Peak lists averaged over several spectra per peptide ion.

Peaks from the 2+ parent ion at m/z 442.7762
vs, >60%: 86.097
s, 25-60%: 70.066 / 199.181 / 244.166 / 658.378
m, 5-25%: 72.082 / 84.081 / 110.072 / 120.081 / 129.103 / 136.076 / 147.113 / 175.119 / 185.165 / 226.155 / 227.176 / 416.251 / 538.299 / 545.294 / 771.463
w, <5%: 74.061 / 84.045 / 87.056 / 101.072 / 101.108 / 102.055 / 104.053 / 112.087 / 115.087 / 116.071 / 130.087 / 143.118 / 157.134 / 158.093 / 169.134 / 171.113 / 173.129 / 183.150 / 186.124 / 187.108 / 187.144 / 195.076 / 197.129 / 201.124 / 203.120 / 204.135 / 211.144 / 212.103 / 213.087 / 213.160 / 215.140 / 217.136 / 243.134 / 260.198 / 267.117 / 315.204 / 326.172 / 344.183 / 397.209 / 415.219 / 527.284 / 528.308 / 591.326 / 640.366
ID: LLLETAPK
Confidence in the match: very strong
Other possibilities: nothing close
Modifications: none; Chemical formula: C41H73N9O12; Calculated monoisotopic mass: 883.5379 Da; Matched intensity: 69%; Residues whose order the peaks leave open: none
Labelled peaks:
70.066  immonium P
74.061  immonium T
84.045  immonium E-H2O
84.081  immonium K-NH3
86.097  immonium L/I
101.108  immonium K
102.055  immonium E
129.103  y1-H2O
130.087  y1-NH3
147.113  y1
199.181  a2
215.140  internal-LE-CO
226.155  y2-H2O
227.176  b2
243.134  internal-LE
244.166  y2
315.204  y3
326.172  internal-LET-H2O
344.183  internal-LET
415.219  internal-LETA
416.251  y4
527.284  y5-H2O
545.294  y5
640.366  y6-H2O
658.378  y6
771.463  y7

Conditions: Taxonomy: Escherichia coli. The data were collected using HCD fragmentation.